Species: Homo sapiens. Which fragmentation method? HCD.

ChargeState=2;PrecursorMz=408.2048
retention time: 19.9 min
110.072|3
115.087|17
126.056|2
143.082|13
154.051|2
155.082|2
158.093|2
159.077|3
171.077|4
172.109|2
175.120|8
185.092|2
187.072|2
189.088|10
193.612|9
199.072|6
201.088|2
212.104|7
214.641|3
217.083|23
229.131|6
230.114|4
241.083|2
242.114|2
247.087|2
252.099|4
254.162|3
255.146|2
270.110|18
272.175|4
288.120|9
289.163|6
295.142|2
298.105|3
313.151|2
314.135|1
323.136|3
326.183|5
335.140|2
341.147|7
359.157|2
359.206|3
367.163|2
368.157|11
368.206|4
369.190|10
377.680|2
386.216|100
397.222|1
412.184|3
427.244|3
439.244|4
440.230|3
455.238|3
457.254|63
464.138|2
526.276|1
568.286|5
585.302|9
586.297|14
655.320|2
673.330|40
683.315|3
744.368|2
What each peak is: 175.120: y(1) +R, 289.163: y(3) +GG, 386.216: y(4) +P, 193.612: y(4)^2, 457.254: y(5) +A, 229.131: y(5)^2, 586.297: y(6) +E, 673.330: y(7) +S, 744.368: y(8) +A, 143.082: b(2) +AA, 230.114: b(3) +S, 359.157: b(4) +E, 158.093: y(1)-NH3, 368.206: y(4)-H2O, 369.190: y(4)-NH3, 440.230: y(5)-NH3, 568.286: y(6)-H2O, 655.320: y(7)-H2O, 212.104: b(3)-H2O, 341.147: b(4)-H2O, 412.184: b(5)-H2O, 115.087: a(2), 155.082: int PG, 159.077: int AS, 189.088: int SE-CO, 199.072: int SE-H2O, 201.088: int EA, 217.083: int SE, 270.110: int ASE-H2O, 288.120: int ASE
Likeliest peptide: AASEAPGGR
Posterior probability: 0.99
Other possibilities: n/a
Formula: C32H54N12O13 | Theoretical neutral mass: 814.3933 Da | Explained intensity: 80% | Stretches of unproven order: none